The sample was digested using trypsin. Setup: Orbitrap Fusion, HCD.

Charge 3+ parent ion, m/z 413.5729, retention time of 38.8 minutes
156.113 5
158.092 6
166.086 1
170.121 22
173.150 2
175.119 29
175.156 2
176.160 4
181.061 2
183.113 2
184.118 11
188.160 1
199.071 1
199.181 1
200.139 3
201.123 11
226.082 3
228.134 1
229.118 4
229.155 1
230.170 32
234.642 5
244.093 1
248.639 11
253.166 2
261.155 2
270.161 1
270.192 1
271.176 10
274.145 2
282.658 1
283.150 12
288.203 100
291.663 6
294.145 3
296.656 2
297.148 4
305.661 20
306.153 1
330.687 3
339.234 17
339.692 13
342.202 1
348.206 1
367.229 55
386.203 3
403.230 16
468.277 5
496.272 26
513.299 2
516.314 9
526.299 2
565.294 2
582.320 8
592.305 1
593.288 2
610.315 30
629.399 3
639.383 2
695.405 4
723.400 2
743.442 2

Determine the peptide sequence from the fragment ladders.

The 3+ precursor ion, m/z 413.5729, has neutral mass 1237.697 Da.

With water plus a proton (19.018) as the starting point, the y ladder from the C-terminus reads:
y1 175.119: +156.101 = R
y2 288.203: +113.084 = L/I
y3 403.230: +115.027 = D
y4 516.314: +113.084 = L/I
y5 629.399: +113.085 = L/I
y6 743.442: +114.043 = N
Remainder from the last y ion to MH+: 495.26 = perhaps E + H, after taking off the terminal +229.16 (order unknown)

b ions: N-terminus first, starting mass one proton (1.007):
b1 367.229: +366.222 = H with the terminal +229.16
b2 496.272: +129.043 = E
b3 610.315: +114.043 = N
b4 723.400: +113.085 = L/I

The matched sequence, [TMT6plex]-HENIIDIR, has a theoretical mass of 1237.698 Da. The masses do not tell L from I, so that choice is not read from the ladders.

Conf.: 0.99
Annotated peaks:
mz,ion
288.203,y2
367.229,b1
230.170,tag ion
610.315,b3
175.119,y1
496.272,b2
305.661,b3++
339.234,a1
403.230,y3
201.123,internal ID-CO
184.118,b1++
248.639,b2++
271.176,y2-NH3
516.314,y4
582.320,a3
158.092,y1-NH3
468.277,a2
297.148,b3-NH3++
229.118,internal ID
695.405,a4
226.082,internal EN-H2O
386.203,y3-NH3
200.139,internal NI-CO
629.399,y5
296.656,b3-H2O++
723.400,b4
593.288,b3-NH3
743.442,y6
244.093,internal EN
342.202,internal IID
270.192,y2-H2O
592.305,b3-H2O
228.134,internal NI